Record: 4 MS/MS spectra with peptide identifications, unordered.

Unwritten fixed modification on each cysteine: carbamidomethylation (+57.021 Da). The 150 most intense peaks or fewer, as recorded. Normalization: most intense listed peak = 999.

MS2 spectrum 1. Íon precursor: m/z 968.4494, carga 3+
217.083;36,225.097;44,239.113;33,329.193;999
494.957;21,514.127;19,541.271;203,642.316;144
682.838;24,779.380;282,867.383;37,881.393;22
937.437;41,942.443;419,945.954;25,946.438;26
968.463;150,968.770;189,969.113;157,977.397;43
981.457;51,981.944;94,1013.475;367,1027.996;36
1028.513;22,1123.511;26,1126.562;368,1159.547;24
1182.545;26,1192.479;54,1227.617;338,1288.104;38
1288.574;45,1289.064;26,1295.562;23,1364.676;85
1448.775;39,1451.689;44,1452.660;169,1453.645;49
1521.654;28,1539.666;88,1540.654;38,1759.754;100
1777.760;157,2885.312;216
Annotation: 329.193 -> y3, 541.271 -> y5, 642.316 -> y6, 779.380 -> y7, 942.443 -> y8, 1013.475 -> y9, 1126.562 -> y10, 1227.617 -> y11, 1364.676 -> y12, 682.838 -> y12++, 1451.689 -> y13, 217.083 -> b2, 977.397 -> b8, 1192.479 -> b10, 1452.660 -> b12, 1539.666 -> b13, 1777.760 -> b15, 981.457 -> b17++, 1521.654 -> b13-H2O, 1759.754 -> b15-H2O, 937.437 -> b16-NH3++, 225.097 -> int. SH, 239.113 -> int. HT
Leading candidate: TDYPNRDDTNFLSHTLAYHTPDGPR
Probability: 99%
Chemical formula: C126H183N37O43
Calculated monoisotopic mass: 2902.3270 Da
Error: -0.2 ppm
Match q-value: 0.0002

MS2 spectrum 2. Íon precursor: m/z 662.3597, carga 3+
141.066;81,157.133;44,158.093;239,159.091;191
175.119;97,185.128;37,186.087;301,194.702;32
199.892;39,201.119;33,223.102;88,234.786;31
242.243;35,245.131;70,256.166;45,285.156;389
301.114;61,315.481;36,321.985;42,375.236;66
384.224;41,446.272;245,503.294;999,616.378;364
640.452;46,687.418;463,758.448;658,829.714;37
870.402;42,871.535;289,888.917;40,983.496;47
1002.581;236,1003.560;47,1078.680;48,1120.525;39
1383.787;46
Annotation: 175.119 -> y1, 375.236 -> y3, 446.272 -> y4, 503.294 -> y5, 616.378 -> y6, 687.418 -> y7, 758.448 -> y8, 871.535 -> y9, 1002.581 -> y10, 186.087 -> b2, 285.156 -> b3, 384.224 -> b4, 870.402 -> b8, 983.496 -> b9, 158.093 -> a2, 157.133 -> int. LA-CO, 185.128 -> int. LA, 245.131 -> int. LM, 256.166 -> int. LAA, 301.114 -> int. NDA, 159.091 -> imm. W
Leading candidate: NAVVNDAWLMLAAIGAVTR
Probability: 99%
Chemical formula: C88H145N25O25S
Calculated monoisotopic mass: 1984.0564 Da
Error: +0.4 ppm
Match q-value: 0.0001

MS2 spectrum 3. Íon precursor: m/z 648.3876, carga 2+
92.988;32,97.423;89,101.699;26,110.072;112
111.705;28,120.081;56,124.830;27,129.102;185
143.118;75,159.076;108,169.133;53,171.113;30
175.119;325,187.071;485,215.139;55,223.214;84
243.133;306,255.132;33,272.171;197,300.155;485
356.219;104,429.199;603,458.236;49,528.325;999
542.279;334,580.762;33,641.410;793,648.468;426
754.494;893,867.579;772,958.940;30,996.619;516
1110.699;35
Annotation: 175.119 -> y1, 528.325 -> y4, 641.410 -> y5, 754.494 -> y6, 867.579 -> y7, 996.619 -> y8, 187.071 -> b2, 300.155 -> b3, 429.199 -> b4, 542.279 -> b5, 159.076 -> a2, 215.139 -> int. LE-CO, 243.133 -> int. LE, 356.219 -> int. LEL
Leading candidate: DALELILPQKR
Probability: 99%
Chemical formula: C58H102N16O17
Calculated monoisotopic mass: 1294.7609 Da
Error: -0.2 ppm
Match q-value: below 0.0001

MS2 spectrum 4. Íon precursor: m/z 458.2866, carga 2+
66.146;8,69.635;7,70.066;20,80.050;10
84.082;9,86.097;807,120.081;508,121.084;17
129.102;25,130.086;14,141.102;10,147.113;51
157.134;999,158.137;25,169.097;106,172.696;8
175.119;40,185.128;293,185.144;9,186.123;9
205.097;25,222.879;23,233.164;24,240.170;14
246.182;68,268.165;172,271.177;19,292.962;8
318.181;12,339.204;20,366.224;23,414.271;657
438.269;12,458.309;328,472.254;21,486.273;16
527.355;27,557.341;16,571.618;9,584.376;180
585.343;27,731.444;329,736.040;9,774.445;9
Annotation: 147.113 -> y1, 246.182 -> y2, 414.271 -> y4, 527.355 -> y5, 584.376 -> y6, 731.444 -> y7, 366.224 -> y7++, 185.128 -> b2, 129.102 -> y1-H2O, 130.086 -> y1-NH3, 157.134 -> a2, 141.102 -> int. PA-CO, 169.097 -> int. PA, 205.097 -> int. FG, 268.165 -> int. GIP, 318.181 -> int. LFG, 339.204 -> int. GIPA, 70.066 -> imm. P, 84.082 -> imm. K-NH3, 86.097 -> imm. L/I, 120.081 -> imm. F, 121.084 -> imm. F isotope, 158.137 -> a2 isotope
Leading candidate: ALFGIPAVK
Probability: 99%
Chemical formula: C45H74N10O10
Calculated monoisotopic mass: 914.5589 Da
Error: -0.3 ppm
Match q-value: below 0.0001

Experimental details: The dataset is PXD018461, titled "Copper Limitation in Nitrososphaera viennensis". Source species: Nitrososphaera viennensis EN76. Protease for the digest: trypsin. Note that the instrument was Q Exactive Plus. Processing: isotope clusters collapsed and converted to charge 1; other peaks left as measured.